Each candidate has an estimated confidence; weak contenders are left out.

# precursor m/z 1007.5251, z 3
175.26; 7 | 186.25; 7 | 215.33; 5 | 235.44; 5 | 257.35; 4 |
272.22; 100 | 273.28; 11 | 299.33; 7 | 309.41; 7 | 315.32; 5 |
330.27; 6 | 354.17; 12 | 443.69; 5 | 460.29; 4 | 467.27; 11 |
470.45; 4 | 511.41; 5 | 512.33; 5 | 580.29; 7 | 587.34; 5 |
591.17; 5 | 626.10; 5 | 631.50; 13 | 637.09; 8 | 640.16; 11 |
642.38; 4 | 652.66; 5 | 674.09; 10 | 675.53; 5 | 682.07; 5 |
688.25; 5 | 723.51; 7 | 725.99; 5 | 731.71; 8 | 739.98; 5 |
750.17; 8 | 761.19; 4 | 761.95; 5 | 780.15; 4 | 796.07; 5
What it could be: {"SHEILGISDPQTLAQVLTAGVQSSLSDPR isolated at M+1": "40%", "SHEILGISDPQTLAQVLTAGVQ(+0.98)SSLSDPR": "20%", "SHEILGISDPQTLAQ(+0.98)VLTAGVQSSLSDPR": "15%", "SHEILGISDPQ(+0.98)TLAQVLTAGVQSSLSDPR": "10%"}
From protein: Retinol-binding protein 3 (Rbp3, P49194)
Residues: 58-86
Protein's organism: Mus musculus
Interpreted peaks (first sequence): y_1 = 175.26, y_2 = 272.22, y_5 = 587.34, b_3 = 354.17, b_4 = 467.27, b_5 = 580.29, b_12 2+ = 640.16, b_14 2+ = 731.71, b_15 2+ = 796.07

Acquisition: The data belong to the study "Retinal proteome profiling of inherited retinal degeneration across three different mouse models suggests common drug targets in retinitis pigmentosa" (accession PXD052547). The sample was obtained from Mus musculus. Experimental condition: material: retina; genotype: RhoP23H/WT heterozygous; health: retinitis pigmentosa model (autosomal dominant). The peptides come from proteins digested with trypsin. Recorded with HCD fragmentation (instrument: Orbitrap Fusion Lumos). The fragment scans are low resolution (about ±0.5 m/z).